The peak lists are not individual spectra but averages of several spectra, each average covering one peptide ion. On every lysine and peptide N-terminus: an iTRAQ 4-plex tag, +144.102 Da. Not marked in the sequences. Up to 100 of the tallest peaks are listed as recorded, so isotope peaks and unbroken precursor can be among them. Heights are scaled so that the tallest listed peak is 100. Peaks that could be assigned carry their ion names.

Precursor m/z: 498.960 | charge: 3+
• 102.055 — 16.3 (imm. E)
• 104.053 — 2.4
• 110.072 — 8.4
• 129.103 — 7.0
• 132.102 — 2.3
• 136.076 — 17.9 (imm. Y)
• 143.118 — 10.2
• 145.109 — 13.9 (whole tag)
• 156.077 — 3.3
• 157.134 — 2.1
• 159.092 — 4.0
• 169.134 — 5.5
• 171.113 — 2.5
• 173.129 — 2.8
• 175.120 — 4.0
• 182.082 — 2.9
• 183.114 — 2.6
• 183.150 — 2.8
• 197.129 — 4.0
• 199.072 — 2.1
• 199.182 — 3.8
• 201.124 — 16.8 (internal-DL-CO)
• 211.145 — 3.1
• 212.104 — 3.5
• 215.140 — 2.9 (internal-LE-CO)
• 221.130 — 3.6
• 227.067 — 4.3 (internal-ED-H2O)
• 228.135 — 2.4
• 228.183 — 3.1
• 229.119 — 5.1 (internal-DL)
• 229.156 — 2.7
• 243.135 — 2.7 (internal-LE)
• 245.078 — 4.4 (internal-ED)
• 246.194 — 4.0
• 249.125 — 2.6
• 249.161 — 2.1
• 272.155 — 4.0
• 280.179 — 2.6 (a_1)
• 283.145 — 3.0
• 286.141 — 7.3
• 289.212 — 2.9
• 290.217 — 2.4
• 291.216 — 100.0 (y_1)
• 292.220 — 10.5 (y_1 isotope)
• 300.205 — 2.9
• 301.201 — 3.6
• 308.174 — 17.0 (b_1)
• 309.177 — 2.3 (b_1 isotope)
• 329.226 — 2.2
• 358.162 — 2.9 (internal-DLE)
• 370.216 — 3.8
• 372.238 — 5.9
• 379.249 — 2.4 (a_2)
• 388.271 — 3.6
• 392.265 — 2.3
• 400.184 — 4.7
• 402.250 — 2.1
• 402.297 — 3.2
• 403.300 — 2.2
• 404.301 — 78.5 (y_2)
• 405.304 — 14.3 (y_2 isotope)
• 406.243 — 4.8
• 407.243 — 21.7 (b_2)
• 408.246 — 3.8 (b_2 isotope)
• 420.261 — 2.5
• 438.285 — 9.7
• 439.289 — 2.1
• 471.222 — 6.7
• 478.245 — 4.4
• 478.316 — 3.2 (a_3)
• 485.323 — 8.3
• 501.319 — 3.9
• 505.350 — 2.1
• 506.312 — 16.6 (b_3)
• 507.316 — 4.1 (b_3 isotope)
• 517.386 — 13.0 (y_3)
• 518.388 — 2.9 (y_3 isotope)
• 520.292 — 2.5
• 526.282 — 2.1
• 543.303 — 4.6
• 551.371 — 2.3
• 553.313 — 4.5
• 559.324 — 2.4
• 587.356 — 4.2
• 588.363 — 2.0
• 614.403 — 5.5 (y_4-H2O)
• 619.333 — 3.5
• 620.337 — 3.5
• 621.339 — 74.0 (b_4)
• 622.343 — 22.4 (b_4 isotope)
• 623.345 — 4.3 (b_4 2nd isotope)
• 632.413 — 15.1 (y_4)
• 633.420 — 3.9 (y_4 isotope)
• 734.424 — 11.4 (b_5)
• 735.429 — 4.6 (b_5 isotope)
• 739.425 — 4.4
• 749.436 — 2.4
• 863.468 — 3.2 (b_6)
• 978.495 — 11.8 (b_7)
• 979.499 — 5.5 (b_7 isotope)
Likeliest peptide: YVVDLEDIIK
Est. probability: 0.99
Modifications: only the fixed ones | Elemental formula: C64[13C]6H115N13[15N]2O20 | Residues whose order the peaks leave open: none

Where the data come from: The sample was prepared from Plasmodium falciparum. Fragmentation: HCD.